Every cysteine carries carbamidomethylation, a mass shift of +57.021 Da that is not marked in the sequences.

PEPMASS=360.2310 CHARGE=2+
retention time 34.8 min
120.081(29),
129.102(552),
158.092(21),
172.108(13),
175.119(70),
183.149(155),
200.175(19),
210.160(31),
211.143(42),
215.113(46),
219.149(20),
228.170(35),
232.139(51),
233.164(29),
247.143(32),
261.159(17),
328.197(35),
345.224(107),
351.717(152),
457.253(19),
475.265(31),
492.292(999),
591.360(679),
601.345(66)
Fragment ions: 120.081 F immonium | 158.092 y1-NH3 | 175.119 y1 | 200.175 a2 | 210.160 b2-H2O | 211.143 b2-NH3 | 215.113 y2-NH3 | 219.149 internal-VF-CO | 228.170 b2 | 232.139 y2 | 233.164 internal-FL-CO | 247.143 internal-VF | 261.159 internal-FL | 328.197 y3-NH3 | 345.224 y3 | 351.717 p-NH3^2 | 475.265 y4-NH3 | 492.292 y4 | 591.360 y5
Best match: KVFLGR, confident
Molecular formula: C34H58N10O7
Precursor error: -2.1 ppm
Protein match: Asparagine synthetase [glutamine-hydrolyzing] (ASNS, P08243)
Organism: Homo sapiens
Neutral mass: 718.447 Da
Residues whose order the peaks leave open: none

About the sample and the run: The sample comes from Homo sapiens. Digestion was done with trypsin. The fragments were produced by HCD.